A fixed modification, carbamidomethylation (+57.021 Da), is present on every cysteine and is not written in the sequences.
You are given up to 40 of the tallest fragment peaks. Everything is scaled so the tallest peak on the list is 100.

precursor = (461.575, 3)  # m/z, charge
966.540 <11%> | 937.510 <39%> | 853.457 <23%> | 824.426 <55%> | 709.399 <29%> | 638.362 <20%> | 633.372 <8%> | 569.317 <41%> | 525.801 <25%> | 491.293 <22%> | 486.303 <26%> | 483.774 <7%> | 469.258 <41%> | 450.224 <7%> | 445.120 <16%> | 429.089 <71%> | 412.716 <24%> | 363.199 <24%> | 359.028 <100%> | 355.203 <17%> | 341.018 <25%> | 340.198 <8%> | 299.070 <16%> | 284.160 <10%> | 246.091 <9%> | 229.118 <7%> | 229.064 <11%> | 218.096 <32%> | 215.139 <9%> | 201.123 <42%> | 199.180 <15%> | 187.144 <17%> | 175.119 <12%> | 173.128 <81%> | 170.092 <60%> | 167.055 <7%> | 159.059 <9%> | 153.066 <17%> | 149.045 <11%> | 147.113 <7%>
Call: NMSIIDAFKSTR
Conf.: 99%
Modifications: none | Elemental formula: C59H99N17O19S | Share of listed intensity explained: 40% | Bond coverage: 9 of 11 | From protein: Double-strand break repair protein MRE11 (MRE11, P49959) | Location: 617-628 | Measured neutral mass: 1381.703 Da | Stretches of unproven order: N1-M2, S10-T11
Fragment ions: [(175.119, "y1"), (363.199, "y3"), (491.293, "y4"), (638.362, "y5"), (709.399, "y6"), (355.203, "y6^2+"), (824.426, "y7"), (412.716, "y7^2+"), (937.510, "y8"), (469.258, "y8^2+"), (525.801, "y9^2+"), (569.317, "y10^2+"), (246.091, "b2"), (229.064, "b2-NH3"), (218.096, "a2")]

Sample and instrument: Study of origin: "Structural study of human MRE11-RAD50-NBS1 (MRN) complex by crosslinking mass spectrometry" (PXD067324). Organism of origin: Homo sapiens. Recorded for this sample: material: purified recombinant MRN complex with ATM and DNA; strain: Expi293F (expression host); treatment: BS3 crosslinking with 80 bp dsDNA, ATP and ATM; extract: in-gel trypsin digest. Proteins were digested with trypsin. MS instrument: Orbitrap Exploris 480. Fragment m/z values are singly charged equivalents where a charge could be assigned, and as recorded otherwise.